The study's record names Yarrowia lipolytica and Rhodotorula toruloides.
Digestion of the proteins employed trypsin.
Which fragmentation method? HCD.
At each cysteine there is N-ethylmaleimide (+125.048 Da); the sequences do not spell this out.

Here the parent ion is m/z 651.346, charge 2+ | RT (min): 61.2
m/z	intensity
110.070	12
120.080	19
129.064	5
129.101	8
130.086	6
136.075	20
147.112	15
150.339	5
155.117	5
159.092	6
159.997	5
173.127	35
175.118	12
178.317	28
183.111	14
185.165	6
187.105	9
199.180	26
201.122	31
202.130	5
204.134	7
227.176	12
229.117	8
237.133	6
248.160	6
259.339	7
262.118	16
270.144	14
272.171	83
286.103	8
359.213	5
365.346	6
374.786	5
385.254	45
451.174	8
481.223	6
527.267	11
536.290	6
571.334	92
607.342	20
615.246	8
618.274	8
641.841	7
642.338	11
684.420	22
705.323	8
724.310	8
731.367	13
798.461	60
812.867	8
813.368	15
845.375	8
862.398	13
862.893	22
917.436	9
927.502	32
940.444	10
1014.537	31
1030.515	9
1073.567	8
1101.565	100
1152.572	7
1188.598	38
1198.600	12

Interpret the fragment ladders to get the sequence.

The precursor has m/z 651.346 and charge 2+, which gives a neutral mass of 1300.677 Da.

y series, read from the C-terminus, starting from water plus a proton (19.018):
y1 175.118: +156.100 = R
y2 272.171: +97.053 = P
y3 385.254: +113.083 = L/I
y4 571.334: +186.080 = W
y5 684.420: +113.086 = L/I
y6 798.461: +114.041 = N
y7 927.502: +129.041 = E
y8 1014.537: +87.035 = S
y9 1101.565: +87.028 = S
y10 1188.598: +87.033 = S
Remaining mass between the last y ion and MH+: 113.09 = L/I

Start at 1.007 (a proton) and follow the b series from the N-terminus:
b2 201.122: +200.115 = possibly L/I + S, or T + V (order not shown)
b(n) 618.274: +417.152 = an unread stretch
b(n) 917.436: +299.162 = possibly L/I + W (order not shown)
b(n) 1030.515: +113.079 = L/I
MH+ - H2O - last b ion: 253.16 = possibly P + R (order not shown)

The peptide LSSSENIWLPR is the match, with a theoretical mass of 1300.678 Da. Telling L from I takes more than these masses.

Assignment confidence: high, 99%
Identified fragments:
immonium W	159.092
a2	173.127
y1	175.118
b2-H2O	183.111
b2	201.122
b3-H2O	270.144
y2	272.171
y3	385.254
y4	571.334
b6	618.274
p-H2O++	642.338
y5	684.420
y6	798.461
b8	917.436
y7	927.502
y8	1014.537
b9	1030.515
y9	1101.565
y10	1188.598